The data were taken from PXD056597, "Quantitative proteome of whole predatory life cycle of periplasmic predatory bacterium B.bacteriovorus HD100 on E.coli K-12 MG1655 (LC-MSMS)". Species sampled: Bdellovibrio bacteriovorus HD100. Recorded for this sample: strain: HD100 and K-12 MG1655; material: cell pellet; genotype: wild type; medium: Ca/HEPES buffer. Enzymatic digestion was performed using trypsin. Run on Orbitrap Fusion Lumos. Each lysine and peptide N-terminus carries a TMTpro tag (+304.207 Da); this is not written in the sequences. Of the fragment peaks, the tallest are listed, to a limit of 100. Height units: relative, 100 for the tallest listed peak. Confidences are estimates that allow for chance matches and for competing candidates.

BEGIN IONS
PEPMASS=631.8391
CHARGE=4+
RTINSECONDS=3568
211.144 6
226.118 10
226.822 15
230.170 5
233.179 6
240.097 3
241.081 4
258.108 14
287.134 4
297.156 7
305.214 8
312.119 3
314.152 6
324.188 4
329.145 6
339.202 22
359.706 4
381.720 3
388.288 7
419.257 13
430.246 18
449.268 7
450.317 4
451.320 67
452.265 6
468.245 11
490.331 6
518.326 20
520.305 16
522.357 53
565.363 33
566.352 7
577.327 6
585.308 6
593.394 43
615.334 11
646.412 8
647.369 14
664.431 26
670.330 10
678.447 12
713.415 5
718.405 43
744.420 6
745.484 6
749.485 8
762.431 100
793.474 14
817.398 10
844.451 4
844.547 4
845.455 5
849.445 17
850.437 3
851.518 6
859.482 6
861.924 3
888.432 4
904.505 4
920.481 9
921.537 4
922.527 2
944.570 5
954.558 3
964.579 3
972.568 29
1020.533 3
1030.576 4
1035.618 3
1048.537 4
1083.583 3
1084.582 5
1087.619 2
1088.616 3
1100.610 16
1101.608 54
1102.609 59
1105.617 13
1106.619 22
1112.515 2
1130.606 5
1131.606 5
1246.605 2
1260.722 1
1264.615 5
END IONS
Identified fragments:
m/z 451.320: y1 +K
m/z 565.363: y2 +N
m/z 678.447: y3 +I
m/z 749.485: y4 +A
m/z 964.579: y6 +SQ
m/z 1035.618: y7 +A
m/z 1260.722: y9 +PQ
m/z 419.257: b1 +N
m/z 647.369: b3 +ID
m/z 718.405: b4 +A
m/z 849.445: b5 +M
m/z 920.481: b6 +A
m/z 1048.537: b7 +Q
m/z 1264.615: b9 +SE
m/z 1246.605: b9-H2O
m/z 287.134: int(AQS)
m/z 297.156: int(PQA)
m/z 305.214: cleaved tag
Possible peptides:
  NIDAMAQSEPQASQAINK - 0.99
Chemical formula: C94[13C]14H180N26[15N]4O36S; Matched intensity: 24%; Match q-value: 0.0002; From protein: Putative solute-binding periplasmic protein of ABC transport (ssuA, Q6MJM3); Neutral mass: 2523.327 Da; Order taken from the database: I2-D3, S8-E9, P10-Q11, S13-Q14